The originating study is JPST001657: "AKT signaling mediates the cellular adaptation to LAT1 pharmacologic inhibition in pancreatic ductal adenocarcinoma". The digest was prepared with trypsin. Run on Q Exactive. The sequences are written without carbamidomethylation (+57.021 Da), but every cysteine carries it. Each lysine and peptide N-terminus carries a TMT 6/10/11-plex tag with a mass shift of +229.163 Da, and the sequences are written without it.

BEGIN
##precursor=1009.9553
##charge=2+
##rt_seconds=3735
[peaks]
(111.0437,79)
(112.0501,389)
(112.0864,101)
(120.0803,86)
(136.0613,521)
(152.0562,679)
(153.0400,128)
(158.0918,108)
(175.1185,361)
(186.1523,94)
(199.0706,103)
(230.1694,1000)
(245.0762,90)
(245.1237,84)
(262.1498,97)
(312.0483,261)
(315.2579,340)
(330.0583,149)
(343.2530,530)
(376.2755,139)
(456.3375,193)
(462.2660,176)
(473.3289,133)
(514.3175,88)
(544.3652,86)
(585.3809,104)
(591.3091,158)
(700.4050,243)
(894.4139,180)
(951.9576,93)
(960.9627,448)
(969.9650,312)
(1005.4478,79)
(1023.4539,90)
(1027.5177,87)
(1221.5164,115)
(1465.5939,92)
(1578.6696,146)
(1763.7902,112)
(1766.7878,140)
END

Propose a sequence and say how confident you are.
LLEDS(ph)EESSEETVSR
Match confidence: confident
Not ruled out: -

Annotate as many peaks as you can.
230.1694 is tag ion, 343.2530 is b1, 960.9627 is parent-H3PO4++, 175.1185 is y1, 315.2579 is a1, 700.4050 is b4, 456.3375 is b2, 894.4139 is y8, 462.2660 is y4, 591.3091 is y5, 1578.6696 is y14-H3PO4, 1221.5164 is y11-H3PO4, 158.0918 is y1-NH3, 585.3809 is b3, 112.0864 is immonium R-NH3, 262.1498 is y2, 1465.5939 is y13-H3PO4, 245.0762 is internal-ED, 1023.4539 is y9, 1027.5177 is b7-H3PO4, 245.1237 is y2-NH3, 1005.4478 is y9-H2O

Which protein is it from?
Pre-mRNA-splicing factor ATP-dependent RNA helicase DHX16 (DHX16, O60231), residues 99 to 113.

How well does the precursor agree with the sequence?
Against the calculated m/z of 1009.9539, the error is +1.4 ppm.